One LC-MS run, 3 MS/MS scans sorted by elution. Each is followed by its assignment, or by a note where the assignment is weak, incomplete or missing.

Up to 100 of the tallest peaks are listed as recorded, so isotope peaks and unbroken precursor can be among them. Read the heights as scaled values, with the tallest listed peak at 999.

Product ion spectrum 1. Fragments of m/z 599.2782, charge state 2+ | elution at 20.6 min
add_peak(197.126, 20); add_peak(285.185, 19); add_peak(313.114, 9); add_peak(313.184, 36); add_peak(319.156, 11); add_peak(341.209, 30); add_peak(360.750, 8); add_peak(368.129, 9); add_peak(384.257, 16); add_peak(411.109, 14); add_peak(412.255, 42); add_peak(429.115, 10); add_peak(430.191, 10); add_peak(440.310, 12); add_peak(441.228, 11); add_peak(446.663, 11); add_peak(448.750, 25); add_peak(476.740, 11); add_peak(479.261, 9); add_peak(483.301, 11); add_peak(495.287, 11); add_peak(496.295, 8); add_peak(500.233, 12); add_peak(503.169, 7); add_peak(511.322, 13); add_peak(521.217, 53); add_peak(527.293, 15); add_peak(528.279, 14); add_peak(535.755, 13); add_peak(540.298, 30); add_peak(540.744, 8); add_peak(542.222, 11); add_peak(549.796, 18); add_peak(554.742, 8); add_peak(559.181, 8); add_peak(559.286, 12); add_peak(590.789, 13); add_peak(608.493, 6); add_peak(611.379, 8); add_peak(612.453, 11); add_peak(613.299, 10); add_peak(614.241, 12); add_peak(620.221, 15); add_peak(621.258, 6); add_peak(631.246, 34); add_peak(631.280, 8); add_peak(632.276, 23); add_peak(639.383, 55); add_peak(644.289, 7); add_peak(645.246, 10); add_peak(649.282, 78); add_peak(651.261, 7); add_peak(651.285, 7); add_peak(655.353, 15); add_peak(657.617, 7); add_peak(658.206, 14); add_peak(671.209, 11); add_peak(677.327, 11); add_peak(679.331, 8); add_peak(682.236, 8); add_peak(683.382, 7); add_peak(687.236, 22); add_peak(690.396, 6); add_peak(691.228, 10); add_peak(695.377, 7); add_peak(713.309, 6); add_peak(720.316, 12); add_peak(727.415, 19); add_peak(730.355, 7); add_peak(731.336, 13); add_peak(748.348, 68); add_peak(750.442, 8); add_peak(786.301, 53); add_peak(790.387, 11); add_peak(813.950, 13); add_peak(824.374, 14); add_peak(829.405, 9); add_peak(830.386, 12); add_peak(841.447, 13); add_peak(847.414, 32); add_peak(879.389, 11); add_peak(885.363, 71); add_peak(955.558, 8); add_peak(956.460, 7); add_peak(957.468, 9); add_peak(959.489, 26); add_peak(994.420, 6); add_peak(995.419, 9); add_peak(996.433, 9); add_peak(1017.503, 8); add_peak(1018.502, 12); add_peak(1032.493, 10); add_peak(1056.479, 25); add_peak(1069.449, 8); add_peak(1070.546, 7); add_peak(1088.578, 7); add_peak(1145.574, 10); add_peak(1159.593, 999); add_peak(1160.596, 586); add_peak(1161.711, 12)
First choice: AAGLVVQSDDGK plus a potassium ion in place of a proton (+37.956 Da), site not determined
Est. probability: 40%
Explained peaks: 319.156 = y3 | 559.181 = y5 | 687.236 = y6 | 786.301 = y7 | 885.363 = y8 | 313.184 = b4 | 412.255 = b5 | 511.322 = b6 | 639.383 = b7 | 879.389 = b9 | 994.420 = b10 | 384.257 = a5

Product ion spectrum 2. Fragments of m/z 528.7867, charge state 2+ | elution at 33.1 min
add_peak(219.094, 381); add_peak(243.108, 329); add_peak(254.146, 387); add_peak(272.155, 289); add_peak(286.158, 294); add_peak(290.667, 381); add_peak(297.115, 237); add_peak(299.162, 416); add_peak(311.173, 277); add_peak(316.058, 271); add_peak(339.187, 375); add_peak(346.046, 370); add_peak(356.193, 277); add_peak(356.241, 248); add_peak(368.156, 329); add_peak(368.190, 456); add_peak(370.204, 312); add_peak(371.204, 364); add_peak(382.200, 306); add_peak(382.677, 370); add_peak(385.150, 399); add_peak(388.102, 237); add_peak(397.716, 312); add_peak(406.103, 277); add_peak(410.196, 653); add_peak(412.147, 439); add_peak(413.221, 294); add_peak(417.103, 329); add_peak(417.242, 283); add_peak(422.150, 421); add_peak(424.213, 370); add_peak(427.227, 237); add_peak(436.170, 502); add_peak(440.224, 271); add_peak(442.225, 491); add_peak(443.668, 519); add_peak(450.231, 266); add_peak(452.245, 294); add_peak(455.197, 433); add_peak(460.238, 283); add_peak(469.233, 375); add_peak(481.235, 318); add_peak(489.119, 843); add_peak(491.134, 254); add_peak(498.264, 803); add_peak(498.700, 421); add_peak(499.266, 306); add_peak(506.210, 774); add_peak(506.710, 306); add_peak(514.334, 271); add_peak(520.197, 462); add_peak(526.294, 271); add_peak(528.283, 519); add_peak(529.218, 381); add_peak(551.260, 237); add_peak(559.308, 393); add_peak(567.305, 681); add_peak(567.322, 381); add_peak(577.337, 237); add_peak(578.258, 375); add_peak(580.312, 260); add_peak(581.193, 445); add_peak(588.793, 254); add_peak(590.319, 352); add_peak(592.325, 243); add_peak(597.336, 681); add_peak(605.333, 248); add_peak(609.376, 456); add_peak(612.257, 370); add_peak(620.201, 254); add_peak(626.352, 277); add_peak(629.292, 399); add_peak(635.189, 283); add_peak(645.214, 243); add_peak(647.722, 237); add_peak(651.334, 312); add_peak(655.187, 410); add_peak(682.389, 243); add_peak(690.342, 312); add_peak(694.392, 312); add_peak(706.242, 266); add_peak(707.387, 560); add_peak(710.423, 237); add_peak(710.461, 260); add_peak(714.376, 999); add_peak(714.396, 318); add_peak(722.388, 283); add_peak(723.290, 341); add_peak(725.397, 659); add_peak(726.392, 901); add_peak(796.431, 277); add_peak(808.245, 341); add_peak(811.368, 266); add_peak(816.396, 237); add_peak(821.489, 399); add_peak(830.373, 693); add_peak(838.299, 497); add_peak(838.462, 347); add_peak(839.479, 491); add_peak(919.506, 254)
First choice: GAALNAVQIAE
Est. probability: 98%
Explained peaks: 219.094 = y2 | 460.238 = y4 | 559.308 = y5 | 427.227 = b5 | 498.264 = b6 | 597.336 = b7 | 725.397 = b8 | 838.462 = b9 | 442.225 = y4-H2O | 726.392 = y7-H2O | 410.196 = b5-NH3 | 481.235 = b6-NH3 | 580.312 = b7-NH3 | 707.387 = b8-H2O | 499.266 = b6+i

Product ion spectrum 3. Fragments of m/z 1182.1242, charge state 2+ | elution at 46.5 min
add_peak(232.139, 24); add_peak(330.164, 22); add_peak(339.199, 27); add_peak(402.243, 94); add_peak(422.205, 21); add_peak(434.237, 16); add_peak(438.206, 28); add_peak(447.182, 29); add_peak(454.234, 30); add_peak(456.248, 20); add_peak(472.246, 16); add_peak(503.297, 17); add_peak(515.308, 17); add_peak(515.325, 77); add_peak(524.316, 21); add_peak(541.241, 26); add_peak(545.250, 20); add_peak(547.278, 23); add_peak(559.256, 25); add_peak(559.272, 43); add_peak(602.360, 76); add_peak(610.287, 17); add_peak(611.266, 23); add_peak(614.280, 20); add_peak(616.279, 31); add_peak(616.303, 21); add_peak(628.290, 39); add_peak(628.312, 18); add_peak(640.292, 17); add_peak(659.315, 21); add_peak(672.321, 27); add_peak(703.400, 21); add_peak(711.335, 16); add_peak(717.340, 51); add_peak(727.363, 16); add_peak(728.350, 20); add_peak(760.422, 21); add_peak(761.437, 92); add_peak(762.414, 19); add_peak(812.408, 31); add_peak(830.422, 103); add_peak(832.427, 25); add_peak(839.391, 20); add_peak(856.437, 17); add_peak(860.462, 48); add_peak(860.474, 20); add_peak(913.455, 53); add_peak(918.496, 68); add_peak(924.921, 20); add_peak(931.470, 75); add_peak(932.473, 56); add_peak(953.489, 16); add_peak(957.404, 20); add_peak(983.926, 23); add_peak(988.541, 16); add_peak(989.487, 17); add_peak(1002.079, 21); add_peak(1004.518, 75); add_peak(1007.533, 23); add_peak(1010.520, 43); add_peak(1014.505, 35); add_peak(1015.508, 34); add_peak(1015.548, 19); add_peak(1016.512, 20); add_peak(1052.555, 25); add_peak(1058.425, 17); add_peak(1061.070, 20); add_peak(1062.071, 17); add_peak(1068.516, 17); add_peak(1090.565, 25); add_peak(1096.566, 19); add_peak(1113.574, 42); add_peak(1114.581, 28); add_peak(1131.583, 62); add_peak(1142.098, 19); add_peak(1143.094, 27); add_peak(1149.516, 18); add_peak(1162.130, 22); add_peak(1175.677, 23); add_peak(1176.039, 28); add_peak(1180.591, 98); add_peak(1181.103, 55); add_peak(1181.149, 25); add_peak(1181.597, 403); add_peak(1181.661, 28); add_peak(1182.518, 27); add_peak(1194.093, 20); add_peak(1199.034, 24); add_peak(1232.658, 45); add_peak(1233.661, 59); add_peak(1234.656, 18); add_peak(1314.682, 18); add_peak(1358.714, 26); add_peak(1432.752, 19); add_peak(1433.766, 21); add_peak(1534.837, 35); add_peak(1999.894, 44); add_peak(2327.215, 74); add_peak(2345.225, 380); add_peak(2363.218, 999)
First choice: AATIDSSALTTVNLSGTGTSLGIGR
Est. probability: 99%
Explained peaks: 232.139 = y2 | 402.243 = y4 | 515.325 = y5 | 602.360 = y6 | 703.400 = y7 | 760.422 = y8 | 918.496 = y10 | 1232.658 = y13 | 1432.752 = y15 | 472.246 = b5 | 559.272 = b6 | 717.340 = b8 | 830.422 = b9 | 931.470 = b10 | 1131.583 = b12 | 1358.714 = b14 | 1314.682 = y14-NH3 | 339.199 = b4-H2O | 454.234 = b5-H2O | 628.290 = b7-H2O | 812.408 = b9-H2O | 913.455 = b10-H2O | 1014.505 = b11-H2O | 1113.574 = b12-H2O | 2363.218 = parent | 330.164 = internal-TID | 932.473 = b10+i | 1015.508 = b11-H2O+i | 1016.512 = b11-H2O+2i | 1114.581 = b12-H2O+i | 1233.661 = y13+i | 1234.656 = y13+2i | 1433.766 = y15+i

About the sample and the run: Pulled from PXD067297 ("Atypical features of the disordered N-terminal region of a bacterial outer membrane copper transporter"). The sample analysed here came from Caulobacter vibrioides NA1000. Conditions of this sample: strain: NA1000; medium: PYE. Digestion enzyme: trypsin. Acquired on timsTOF Pro.